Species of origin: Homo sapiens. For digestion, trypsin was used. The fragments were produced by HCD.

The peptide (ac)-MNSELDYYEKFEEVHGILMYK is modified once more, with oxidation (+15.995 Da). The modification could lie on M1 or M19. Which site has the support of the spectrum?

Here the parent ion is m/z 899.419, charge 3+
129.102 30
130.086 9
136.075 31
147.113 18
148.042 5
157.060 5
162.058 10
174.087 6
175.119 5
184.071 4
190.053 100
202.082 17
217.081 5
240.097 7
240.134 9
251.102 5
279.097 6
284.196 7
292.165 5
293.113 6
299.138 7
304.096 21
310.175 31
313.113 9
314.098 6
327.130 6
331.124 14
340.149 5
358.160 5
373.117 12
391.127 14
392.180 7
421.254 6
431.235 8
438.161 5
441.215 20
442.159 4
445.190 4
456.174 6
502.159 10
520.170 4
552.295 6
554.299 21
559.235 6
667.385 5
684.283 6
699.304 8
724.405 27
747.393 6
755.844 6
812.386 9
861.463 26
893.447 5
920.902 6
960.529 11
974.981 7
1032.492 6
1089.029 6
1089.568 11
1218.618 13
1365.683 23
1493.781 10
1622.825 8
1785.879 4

The site is M1: (ac)-M(ox)NSELDYYEKFEEVHGILMYK. The signal assigned to b1+ at 190.053, y6+ at 724.405 and y7+ at 861.463 is compatible with M1 and not with M19.

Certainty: 0.99
Peak labels:
129.102 y1-H2O+
130.086 y1-NH3+
136.075 immonium Y
147.113 y1+
162.058 a1+
174.087 NS-CO internal
184.071 NS-H2O internal
190.053 b1+
202.082 NS internal
217.081 SE internal
240.097 b2-CH4SO+
251.102 DY-CO internal
279.097 DY internal
284.196 GIL internal
292.165 y2-H2O+
293.113 YE internal
304.096 b2+
310.175 y2+
313.113 NSE-H2O internal
327.130 b3-CH4SO+
331.124 NSE internal
340.149 ELD-H2O internal
358.160 ELD internal
373.117 b3-H2O+
391.127 b3+
392.180 LDY internal
421.254 HGIL internal
431.235 y7++
441.215 y3+
442.159 DYY internal
445.190 SELD internal
456.174 b4-CH4SO+
502.159 b4-H2O+
520.170 b4+
554.299 y4+
667.385 y5+
684.283 b6-CH4SO+
724.405 y6+
747.393 y12++
861.463 y7+
893.447 y14++
960.529 y8+
974.981 y15++
1032.492 y16++
1089.029 y17++
1089.568 y9+
1218.618 y10+
1365.683 y11+
1493.781 y12+
1622.825 y13+
1785.879 y14+